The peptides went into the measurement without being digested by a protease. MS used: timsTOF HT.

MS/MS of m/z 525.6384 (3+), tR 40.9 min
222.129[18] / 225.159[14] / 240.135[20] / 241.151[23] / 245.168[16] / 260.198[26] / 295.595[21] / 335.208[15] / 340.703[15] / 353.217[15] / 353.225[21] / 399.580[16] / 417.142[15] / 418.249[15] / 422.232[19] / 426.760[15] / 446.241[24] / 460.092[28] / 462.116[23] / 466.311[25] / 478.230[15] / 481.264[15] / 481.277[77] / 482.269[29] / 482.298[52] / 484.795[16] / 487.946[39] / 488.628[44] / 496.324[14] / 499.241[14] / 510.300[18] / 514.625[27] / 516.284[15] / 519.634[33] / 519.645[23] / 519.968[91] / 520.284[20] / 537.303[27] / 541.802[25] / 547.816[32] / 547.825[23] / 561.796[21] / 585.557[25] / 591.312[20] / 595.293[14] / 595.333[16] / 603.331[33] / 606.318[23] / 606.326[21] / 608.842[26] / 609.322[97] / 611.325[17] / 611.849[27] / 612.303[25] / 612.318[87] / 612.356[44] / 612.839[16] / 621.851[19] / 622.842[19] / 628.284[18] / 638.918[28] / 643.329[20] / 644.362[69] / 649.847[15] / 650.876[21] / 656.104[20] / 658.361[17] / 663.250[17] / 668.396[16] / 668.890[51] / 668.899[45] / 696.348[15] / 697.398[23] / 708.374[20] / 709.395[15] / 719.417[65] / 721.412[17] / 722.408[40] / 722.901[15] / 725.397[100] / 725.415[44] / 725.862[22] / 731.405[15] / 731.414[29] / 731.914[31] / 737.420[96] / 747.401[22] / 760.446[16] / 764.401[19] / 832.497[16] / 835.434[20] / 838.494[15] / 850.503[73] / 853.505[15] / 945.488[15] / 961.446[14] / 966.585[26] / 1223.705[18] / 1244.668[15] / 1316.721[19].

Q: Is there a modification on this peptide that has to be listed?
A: Yes - cyclisation to pyroglutamate on the N-terminus.

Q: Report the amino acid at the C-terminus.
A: That is leucine or isoleucine (L/I).

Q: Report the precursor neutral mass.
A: It comes to 1573.893 Da, via (m/z − 1.00728) × 3.

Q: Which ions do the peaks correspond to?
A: 240.135 b2, 260.198 y2, 335.208 b3-H2O, 353.217 b3, 478.230 int KDYA, 481.277 b4, 482.298 y8++, 488.628 y12+++, 519.634 parent-H2O+++, 519.968 parent-NH3+++, 547.816 y9++, 591.312 y5-H2O, 595.293 b5-NH3, 603.331 y10-NH3++, 609.322 y5, 611.849 y10++, 612.318 b5, 622.842 b10++, 649.847 b11-NH3++, 658.361 b11++, 668.396 y11++, 708.374 b6-NH3, 719.417 y6-H2O, 722.408 b12++, 725.397 b6, 737.420 y6, 832.497 y7-H2O, 838.494 b7, 850.503 y7, 966.585 b8, 1244.668 b10

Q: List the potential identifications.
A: (-17.03)-QKLQMILKDYAKL (0.99)